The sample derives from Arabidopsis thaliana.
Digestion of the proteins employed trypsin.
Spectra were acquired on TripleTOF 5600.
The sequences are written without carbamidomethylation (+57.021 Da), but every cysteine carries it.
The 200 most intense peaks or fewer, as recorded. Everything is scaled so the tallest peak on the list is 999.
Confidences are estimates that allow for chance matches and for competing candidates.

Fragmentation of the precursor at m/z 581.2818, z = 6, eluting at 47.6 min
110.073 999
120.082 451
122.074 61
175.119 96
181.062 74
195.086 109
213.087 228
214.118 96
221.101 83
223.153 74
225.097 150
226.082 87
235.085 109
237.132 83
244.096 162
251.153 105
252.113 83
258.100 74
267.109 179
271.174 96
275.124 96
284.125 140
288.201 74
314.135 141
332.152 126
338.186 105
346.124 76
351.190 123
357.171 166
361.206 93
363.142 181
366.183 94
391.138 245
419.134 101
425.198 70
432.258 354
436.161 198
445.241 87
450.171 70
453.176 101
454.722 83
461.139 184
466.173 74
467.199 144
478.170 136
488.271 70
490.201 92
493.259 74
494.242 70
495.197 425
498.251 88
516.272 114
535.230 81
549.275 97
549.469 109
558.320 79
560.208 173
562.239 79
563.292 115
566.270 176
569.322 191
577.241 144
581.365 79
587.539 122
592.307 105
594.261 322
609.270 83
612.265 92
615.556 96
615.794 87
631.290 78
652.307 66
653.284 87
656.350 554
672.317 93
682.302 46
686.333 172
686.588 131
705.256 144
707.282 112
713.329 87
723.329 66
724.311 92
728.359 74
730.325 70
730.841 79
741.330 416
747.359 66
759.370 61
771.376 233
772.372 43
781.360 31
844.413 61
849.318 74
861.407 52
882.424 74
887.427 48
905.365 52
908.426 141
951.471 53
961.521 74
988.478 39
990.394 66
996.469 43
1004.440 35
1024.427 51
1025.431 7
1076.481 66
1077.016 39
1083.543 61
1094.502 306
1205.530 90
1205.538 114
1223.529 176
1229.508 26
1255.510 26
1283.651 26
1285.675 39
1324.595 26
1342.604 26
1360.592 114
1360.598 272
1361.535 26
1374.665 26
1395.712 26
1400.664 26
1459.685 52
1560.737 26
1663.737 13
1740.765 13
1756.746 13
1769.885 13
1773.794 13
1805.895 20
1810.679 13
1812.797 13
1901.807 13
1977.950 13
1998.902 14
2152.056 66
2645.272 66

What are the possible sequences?
NENHVFPDAIGHHIQNVTVHEGEHDSHGSIR [0.90]

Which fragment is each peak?
110.073: Imm-H; 656.350: y6; 120.082: Imm-F; 495.197: b4; 741.330: b6; 432.258: y4; 594.261: b5; 1094.502: y10; 1360.598: y12; 771.376: y7; 213.087: internal-PD; 569.322: y5; 267.109: internal-HE; 566.270: a5; 1223.529: y11; 244.096: b2; 225.097: internal-SH; 467.199: a4; 577.241: b5-NH3; 908.426: y8; 284.125: internal-PDA; 478.170: b4-NH3; 516.272: internal-HHIQ; 195.086: internal-GH; 453.176: internal-HEGE; 175.119: y1; 214.118: internal-NV; 271.174: y2-NH3; 275.124: internal-HH; 672.317: y18+++; 612.265: y11++; 724.311: b6-NH3; 1205.530: y11-H2O; 226.082: b2-H2O; 454.722: y8++; 288.201: y2; 882.424: y24+++; 730.325: y13++; 2152.056: y19; 723.329: b6-H2O; 1076.481: y10-H2O; 2645.272: y24; 1459.685: y13; 887.427: y16++; 1342.604: y12-H2O; 1560.737: y14; 1773.794: y16